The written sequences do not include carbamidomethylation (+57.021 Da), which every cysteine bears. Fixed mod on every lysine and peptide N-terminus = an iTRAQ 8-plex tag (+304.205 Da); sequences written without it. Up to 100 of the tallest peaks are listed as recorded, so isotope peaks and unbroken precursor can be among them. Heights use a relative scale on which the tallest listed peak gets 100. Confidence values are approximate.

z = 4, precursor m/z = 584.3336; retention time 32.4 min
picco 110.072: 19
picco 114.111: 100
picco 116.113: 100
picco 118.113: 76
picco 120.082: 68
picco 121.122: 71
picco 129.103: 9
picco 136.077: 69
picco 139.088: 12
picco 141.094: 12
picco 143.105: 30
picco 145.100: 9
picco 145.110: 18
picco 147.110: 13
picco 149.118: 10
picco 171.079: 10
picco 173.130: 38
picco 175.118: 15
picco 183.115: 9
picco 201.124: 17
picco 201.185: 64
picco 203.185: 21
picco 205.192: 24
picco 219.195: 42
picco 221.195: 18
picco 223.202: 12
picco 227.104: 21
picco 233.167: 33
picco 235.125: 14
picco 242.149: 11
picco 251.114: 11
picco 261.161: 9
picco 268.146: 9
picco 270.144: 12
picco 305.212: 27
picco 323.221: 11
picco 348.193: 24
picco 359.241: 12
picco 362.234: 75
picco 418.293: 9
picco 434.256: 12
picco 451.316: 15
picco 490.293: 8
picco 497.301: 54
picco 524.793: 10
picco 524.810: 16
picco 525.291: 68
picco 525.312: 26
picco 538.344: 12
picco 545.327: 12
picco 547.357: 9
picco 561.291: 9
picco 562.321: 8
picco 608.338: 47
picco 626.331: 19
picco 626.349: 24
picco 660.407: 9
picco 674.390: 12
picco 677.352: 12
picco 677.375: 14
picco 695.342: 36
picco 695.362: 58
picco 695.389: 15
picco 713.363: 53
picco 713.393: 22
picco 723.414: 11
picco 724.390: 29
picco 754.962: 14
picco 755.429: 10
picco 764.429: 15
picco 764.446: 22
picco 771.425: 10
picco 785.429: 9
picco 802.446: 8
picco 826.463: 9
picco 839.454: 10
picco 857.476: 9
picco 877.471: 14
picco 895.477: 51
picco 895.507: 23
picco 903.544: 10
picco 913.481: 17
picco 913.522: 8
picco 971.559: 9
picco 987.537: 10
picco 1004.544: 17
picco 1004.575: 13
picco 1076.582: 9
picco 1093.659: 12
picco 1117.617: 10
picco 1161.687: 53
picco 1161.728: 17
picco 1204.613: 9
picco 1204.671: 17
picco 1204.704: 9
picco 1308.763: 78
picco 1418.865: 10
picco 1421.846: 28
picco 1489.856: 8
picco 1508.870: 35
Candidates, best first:
#1 GYTSLSLFLQRPESK - 99%
Theoretical neutral mass: 2333.3205 Da
Precursor error: -6.5 ppm
Backbone bonds with an ion: 12 of 14
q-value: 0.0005
Protein: Laminin subunit alpha 3 (LAMA3, A0ABI7WDR3)
Species: Felis catus
Neutral mass: 2333.305 Da
Annotation:
116.113,reporter ion
114.111,reporter ion
1308.763,y8
118.113,reporter ion
362.234,b1
121.122,reporter ion
136.077,imm Y
525.291,b2
695.362,b4-H2O
497.301,a2
1161.687,y7
713.363,b4
895.477,b6-H2O
608.338,b3-H2O
1508.870,y10
1421.846,y9
305.212,tag ion
626.349,b3
348.193,SLF internal
764.446,y4
913.481,b6
524.810,y6²⁺
451.316,y1
538.344,y2
826.463,b5
261.161,y2-NH3²⁺

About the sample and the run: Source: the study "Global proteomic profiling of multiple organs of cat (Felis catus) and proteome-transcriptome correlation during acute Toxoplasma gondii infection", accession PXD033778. The biological material was derived from Felis catus. Experimental condition: time: 7 days post-infection. Enzymatic digestion was performed using trypsin. The mass spectrometer used for acquisition was TripleTOF 5600.